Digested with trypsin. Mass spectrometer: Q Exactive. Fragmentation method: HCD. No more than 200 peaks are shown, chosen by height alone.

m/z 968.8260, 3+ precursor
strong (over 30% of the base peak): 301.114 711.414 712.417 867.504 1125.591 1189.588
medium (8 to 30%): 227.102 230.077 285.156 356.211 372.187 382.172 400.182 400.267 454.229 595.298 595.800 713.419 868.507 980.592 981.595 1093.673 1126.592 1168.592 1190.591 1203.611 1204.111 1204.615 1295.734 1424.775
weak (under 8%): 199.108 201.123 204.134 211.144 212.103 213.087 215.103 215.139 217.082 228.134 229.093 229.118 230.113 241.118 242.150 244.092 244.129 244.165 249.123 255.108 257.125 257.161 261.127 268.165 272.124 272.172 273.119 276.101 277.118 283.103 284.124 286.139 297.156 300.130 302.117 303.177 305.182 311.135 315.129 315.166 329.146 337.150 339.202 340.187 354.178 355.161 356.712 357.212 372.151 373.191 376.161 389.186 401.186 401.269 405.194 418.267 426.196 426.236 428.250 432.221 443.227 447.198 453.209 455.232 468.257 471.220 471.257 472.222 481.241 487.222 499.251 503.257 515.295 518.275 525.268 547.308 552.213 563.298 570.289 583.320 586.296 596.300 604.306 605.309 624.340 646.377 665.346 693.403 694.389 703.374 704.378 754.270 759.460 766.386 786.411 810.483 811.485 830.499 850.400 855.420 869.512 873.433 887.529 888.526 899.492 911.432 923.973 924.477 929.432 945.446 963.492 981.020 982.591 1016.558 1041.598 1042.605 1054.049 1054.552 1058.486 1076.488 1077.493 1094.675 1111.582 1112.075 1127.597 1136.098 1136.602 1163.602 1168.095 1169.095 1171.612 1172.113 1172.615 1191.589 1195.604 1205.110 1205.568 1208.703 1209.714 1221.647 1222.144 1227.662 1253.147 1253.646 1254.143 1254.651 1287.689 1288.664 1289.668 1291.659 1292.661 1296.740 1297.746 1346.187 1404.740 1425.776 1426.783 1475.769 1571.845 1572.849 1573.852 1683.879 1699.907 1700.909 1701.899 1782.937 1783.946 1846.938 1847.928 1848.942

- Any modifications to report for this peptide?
  Yes. What should be reported: oxidation on M12 and deamidation on Q15.

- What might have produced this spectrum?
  {"VDGGAVANNFLM[Oxidation]QFQ[Deamidated]SDILGVPVDRPK": "almost certain"}

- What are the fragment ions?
  DI-CO internal = 201.123, b2+ = 215.103, Q[Deamidated]S internal = 217.082, GAV internal = 228.134, NN internal = 229.093, DI internal = 229.118, DGG internal = 230.077, AVA internal = 242.150, a3+ = 244.129, y2+ = 244.165, FQ[Deamidated]-CO internal = 249.123, LM[Oxidation] internal = 261.127, b3+ = 272.124, M[Oxidation]Q internal = 276.101, FQ[Deamidated] internal = 277.118, VAN internal = 285.156, ANN internal = 300.130, DGGA internal = 301.114, DGGA internal isotope = 302.117, b4-H2O+ = 311.135, b4+ = 329.146, y6++ = 356.211, y6++ isotope = 356.712, y6++ 2nd isotope = 357.212, a5+ = 372.187, a5+ isotope = 373.191, NNF internal = 376.161, b5-H2O+ = 382.172, LM[Oxidation]Q internal = 389.186, b5+ = 400.182, y3+ = 400.267, b5+ isotope = 401.186, y3+ isotope = 401.269, ANNF internal = 447.198, PVDR internal = 468.257, a6+ = 471.257, b6-H2O+ = 481.241, b6+ = 499.251, y4+ = 515.295, M[Oxidation]QFQ[Deamidated] internal = 552.213, b7+ = 570.289, y6-H2O+ = 693.403, y6-NH3+ = 694.389, y6+ = 711.414, y6+ isotope = 712.417, y6+ 2nd isotope = 713.419, y7+ = 810.483, y7+ isotope = 811.485, y8+ = 867.504, y8+ isotope = 868.507, y8+ 2nd isotope = 869.512, y16++ = 923.973, y16++ isotope = 924.477, b10+ = 945.446, y9+ = 980.592, y9+ isotope = 981.595, y9+ 2nd isotope = 982.591, y18++ = 1054.049, y18++ isotope = 1054.552, y10+ = 1093.673, y10+ isotope = 1094.675, y20-CH4SO++ = 1136.098, y20-CH4SO++ isotope = 1136.602, y20++ = 1168.095, y20++ isotope = 1168.592, y20++ 2nd isotope = 1169.095, y21-CH4SO++ = 1171.612, y21-CH4SO++ isotope = 1172.113, y21-CH4SO++ 2nd isotope = 1172.615, y21++ = 1203.611, y21++ isotope = 1204.111, y21++ 2nd isotope = 1204.615, y21++ 3rd isotope = 1205.110, b12+ = 1205.568, y11+ = 1208.703, y11+ isotope = 1209.714, y22++ = 1253.147, y22++ isotope = 1253.646, y22++ 2nd isotope = 1254.143, y22++ 3rd isotope = 1254.651, y23++ = 1288.664, y12+ = 1295.734, y12+ isotope = 1296.740, y12+ 2nd isotope = 1297.746, y13+ = 1424.775, y13+ isotope = 1425.776, y13+ 2nd isotope = 1426.783, y14+ = 1571.845, y14+ isotope = 1572.849, y14+ 2nd isotope = 1573.852, y15+ = 1699.907, y15+ isotope = 1700.909, y15+ 2nd isotope = 1701.899, y16-CH4SO+ = 1782.937, y16-CH4SO+ isotope = 1783.946, y16+ = 1846.938, y16+ isotope = 1847.928, y16+ 2nd isotope = 1848.942

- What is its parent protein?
  Glycerol kinase (glpK, F4LVR2, Tepidanaerobacter acetatoxydans), residues 406 to 432.